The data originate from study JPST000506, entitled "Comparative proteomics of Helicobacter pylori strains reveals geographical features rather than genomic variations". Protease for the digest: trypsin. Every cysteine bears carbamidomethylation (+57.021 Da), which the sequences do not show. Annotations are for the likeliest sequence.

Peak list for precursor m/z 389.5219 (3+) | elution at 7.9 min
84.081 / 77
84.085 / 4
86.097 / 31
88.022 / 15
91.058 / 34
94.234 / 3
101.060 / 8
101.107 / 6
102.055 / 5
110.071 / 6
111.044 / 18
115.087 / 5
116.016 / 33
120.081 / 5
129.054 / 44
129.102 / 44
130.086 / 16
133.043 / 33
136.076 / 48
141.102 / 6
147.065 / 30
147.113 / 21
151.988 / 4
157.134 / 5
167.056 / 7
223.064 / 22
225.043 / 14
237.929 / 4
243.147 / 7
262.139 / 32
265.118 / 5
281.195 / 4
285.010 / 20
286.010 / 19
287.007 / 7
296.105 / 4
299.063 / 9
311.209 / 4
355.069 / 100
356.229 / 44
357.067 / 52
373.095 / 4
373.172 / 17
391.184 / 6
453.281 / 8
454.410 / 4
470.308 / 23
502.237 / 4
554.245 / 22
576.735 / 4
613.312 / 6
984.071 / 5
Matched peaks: 147.113 -> y1 +K, 262.139 -> y2 +D, 391.184 -> y3 +E, 554.245 -> y4 +Y, 356.229 -> b4, 453.281 -> b5 +P, 613.312 -> b6 +C, 129.102 -> y1-H2O, 130.086 -> y1-NH3, 373.172 -> y3-H2O, 281.195 -> b3-H2O, 141.102 -> b3-H2O²⁺, 101.107 -> a1, 84.081 -> K-NH3 immonium, 86.097 -> L/I immonium, 102.055 -> E immonium, 133.043 -> C(cam) immonium, 136.076 -> Y immonium
First choice: KGIGPCYEDK (99%)
PTMs: only the fixed ones; Elemental formula: C50H79N13O17S; Calculated monoisotopic mass: 1165.5438 Da; Precursor mass error: +0.1 ppm; Bond coverage: 6 of 9; Protein's organism: Helicobacter pylori; Neutral mass: 1165.544 Da